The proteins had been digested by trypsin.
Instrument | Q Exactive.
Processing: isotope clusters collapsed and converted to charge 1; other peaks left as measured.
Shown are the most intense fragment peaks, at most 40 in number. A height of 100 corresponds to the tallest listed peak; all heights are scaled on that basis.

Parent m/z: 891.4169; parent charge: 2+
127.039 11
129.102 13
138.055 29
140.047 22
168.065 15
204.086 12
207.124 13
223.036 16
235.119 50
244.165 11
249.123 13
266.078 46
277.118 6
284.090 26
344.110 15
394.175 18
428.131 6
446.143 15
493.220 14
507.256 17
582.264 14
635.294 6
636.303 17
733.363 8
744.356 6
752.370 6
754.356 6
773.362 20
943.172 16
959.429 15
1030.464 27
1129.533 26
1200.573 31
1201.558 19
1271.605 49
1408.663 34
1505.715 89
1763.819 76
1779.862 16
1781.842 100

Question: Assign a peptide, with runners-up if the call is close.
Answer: EFPHAAVAADHELC[+57.0215]SK (0.99)

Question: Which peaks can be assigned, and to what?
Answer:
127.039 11 unassigned
129.102 13 y1-H2O
138.055 29 unassigned
140.047 22 unassigned
168.065 15 unassigned
204.086 12 unassigned
207.124 13 internal-PH-CO
223.036 16 unassigned
235.119 50 internal-PH
244.165 11 unassigned
249.123 13 a2
266.078 46 unassigned
277.118 6 b2
284.090 26 unassigned
344.110 15 unassigned
394.175 18 y3
428.131 6 unassigned
446.143 15 unassigned
493.220 14 b4-H2O
507.256 17 y4
582.264 14 b5
635.294 6 b6-H2O
636.303 17 y5
733.363 8 unassigned
744.356 6 y14-H2O 2+
752.370 6 b7
754.356 6 unassigned
773.362 20 y6
943.172 16 unassigned
959.429 15 y8
1030.464 27 y9
1129.533 26 y10
1200.573 31 y11
1201.558 19 unassigned
1271.605 49 y12
1408.663 34 y13
1505.715 89 y14
1763.819 76 unassigned
1779.862 16 unassigned
1781.842 100 unassigned

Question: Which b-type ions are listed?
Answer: b2, b5 and b7.